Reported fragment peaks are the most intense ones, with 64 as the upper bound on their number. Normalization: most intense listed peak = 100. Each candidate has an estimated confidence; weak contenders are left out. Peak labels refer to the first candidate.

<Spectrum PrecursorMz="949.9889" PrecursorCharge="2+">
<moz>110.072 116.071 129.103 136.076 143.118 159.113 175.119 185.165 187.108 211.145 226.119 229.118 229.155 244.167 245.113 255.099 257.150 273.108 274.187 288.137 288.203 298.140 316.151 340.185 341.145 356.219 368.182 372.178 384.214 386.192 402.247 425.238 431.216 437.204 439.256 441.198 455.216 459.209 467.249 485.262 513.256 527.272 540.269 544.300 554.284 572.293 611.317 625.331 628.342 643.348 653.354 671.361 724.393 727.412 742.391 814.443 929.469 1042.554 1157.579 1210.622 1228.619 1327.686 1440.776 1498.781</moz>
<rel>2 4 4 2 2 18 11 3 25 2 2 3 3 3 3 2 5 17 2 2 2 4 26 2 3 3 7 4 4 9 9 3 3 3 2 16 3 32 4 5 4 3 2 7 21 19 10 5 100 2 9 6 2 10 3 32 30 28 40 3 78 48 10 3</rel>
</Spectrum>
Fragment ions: 175.119: y1 +R; 288.203: y2 +I; 402.247: y3 +N; 628.342: y5 +PE; 727.412: y6 +V; 814.443: y7 +S; 929.469: y8 +D; 1042.554: y9 +L; 1157.579: y10 +D; 1228.619: y11 +A; 1327.686: y12 +V; 1440.776: y13 +L; 187.108: b2 +SV; 316.151: b3 +E; 459.209: b4 +E(me); 572.293: b5 +L; 671.361: b6 +V; 611.317: y5-NH3; 298.140: b3-H2O; 441.198: b4-H2O; 554.284: b5-H2O; 653.354: b6-H2O; 724.393: b7-H2O; 159.113: a2; 431.216: a4; 544.300: a5; 229.118: int. VE; 229.155: int. E(me)L-CO; 245.113: int. EE(me)-CO; 255.099: int. EE(me)-H2O; 257.150: int. E(me)L; 273.108: int. EE(me); 341.145: int. PEN; 356.219: int. E(me)LV; 368.182: int. EE(me)L-H2O; 372.178: int. VEE(me); 386.192: int. EE(me)L; 485.262: int. VEE(me)L
ID: SVEE(me)LVADLDSVPENIR
Certainty: 90%
Molecular formula: C81H135N21O31
Matched intensity: 90%
Bond coverage: 14 of 16
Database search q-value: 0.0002
Protein match: Superoxide dismutase [Mn] (sodA, P54375)
Location: 53-69
Stretches of unproven order: S1-V2, P13-E14

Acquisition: The sample was sourced from Bacillus subtilis subsp. subtilis str. 168. Peptides were generated by digestion with trypsin. The instrument used was Q Exactive.